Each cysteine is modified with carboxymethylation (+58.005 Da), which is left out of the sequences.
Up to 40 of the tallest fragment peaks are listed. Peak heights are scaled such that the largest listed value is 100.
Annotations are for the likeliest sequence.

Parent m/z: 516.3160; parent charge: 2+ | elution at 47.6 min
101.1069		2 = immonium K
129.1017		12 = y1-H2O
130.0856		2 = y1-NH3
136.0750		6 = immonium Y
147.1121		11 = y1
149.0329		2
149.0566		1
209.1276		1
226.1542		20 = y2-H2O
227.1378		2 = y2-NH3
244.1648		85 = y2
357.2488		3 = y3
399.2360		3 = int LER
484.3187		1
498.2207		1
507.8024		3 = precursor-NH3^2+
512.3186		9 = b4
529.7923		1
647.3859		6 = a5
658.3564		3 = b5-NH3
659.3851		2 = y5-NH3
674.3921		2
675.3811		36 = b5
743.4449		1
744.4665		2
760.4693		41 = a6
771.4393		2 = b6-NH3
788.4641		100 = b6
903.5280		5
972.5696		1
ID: LLERYIPK [good, 95%]
PTMs: none; Molecular formula: C49H82N12O12; Calculated monoisotopic mass: 1030.6175 Da; Protein match: Ankyrin repeat domain-containing protein 31 (ANKRD31, Q8N7Z5); Location: 603-610; Organism: Homo sapiens; Measured neutral mass: 1030.617 Da; Stretches of unproven order: L1-R4

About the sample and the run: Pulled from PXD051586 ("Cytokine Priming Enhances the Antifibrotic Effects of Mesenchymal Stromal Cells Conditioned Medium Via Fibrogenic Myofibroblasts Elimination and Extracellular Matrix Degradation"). The sample was prepared from Homo sapiens. Conditioned medium concentrated on 3 kDa filters, protein quantified by Bradford, trypsin digestion; label-free LC-MS/MS on Ultimate 3000 HPLC with Orbitrap Fusion; Mascot search against human SwissProt. enzyme=trypsin. The instrument used was Orbitrap Fusion.